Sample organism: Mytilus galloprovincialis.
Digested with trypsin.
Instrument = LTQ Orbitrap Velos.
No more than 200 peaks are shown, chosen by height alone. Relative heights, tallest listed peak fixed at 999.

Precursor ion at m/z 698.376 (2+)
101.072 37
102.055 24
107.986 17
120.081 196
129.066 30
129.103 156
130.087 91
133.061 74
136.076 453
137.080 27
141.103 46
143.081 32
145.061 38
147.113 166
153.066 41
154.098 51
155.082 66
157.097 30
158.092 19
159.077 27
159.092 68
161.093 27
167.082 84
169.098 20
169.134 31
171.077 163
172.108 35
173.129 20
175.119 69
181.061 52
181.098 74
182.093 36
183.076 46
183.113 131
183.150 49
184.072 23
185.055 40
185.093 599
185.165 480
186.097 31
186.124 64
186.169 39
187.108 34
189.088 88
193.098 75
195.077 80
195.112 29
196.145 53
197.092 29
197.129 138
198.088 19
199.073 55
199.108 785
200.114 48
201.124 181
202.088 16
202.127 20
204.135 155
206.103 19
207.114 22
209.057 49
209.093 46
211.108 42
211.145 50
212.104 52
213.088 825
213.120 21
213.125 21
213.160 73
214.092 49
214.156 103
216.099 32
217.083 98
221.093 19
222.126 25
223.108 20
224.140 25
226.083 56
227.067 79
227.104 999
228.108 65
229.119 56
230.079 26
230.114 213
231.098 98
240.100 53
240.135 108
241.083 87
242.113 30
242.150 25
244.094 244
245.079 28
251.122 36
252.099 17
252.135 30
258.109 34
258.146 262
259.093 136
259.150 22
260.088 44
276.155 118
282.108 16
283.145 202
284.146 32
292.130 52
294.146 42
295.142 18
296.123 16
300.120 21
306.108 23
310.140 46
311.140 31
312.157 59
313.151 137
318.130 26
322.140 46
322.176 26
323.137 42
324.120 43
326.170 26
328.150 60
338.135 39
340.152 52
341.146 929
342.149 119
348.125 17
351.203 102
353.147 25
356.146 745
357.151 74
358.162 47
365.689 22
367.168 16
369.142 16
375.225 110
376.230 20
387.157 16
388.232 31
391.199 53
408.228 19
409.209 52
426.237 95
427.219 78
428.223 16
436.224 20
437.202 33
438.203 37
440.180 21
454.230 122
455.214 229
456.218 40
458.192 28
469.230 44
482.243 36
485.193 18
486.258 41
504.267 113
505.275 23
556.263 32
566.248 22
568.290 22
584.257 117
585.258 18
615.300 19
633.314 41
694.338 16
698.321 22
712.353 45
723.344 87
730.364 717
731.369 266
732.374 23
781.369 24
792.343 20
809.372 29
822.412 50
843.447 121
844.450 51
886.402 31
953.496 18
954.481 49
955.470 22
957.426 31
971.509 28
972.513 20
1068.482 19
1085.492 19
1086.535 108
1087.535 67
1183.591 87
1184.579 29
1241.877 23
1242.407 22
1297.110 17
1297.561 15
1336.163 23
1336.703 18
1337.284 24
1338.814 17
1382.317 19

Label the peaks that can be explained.
147.113 y1 +K
276.155 y2 +E
375.225 y3 +V
504.267 y4 +E
633.314 y5 +E
730.364 y6 +P
365.689 y6++
843.447 y7 +L
971.509 y8 +Q
486.258 y8++
1086.535 y9 +D
1183.591 y10 +P
213.160 b2 +LV
129.103 y1-H2O
130.087 y1-NH3
258.146 y2-H2O
615.300 y5-H2O
712.353 y6-H2O
953.496 y8-H2O
954.481 y8-NH3
185.165 a2
101.072 immonium Q
102.055 immonium E
186.169 a2 M+1
259.150 y2-H2O M+1
376.230 y3 M+1
505.275 y4 M+1
731.369 y6 M+1
732.374 y6 M+2
844.450 y7 M+1
972.513 y8 M+1
1087.535 y9 M+1

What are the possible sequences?
1. LVPDQLPEEVEK (confidence 99%)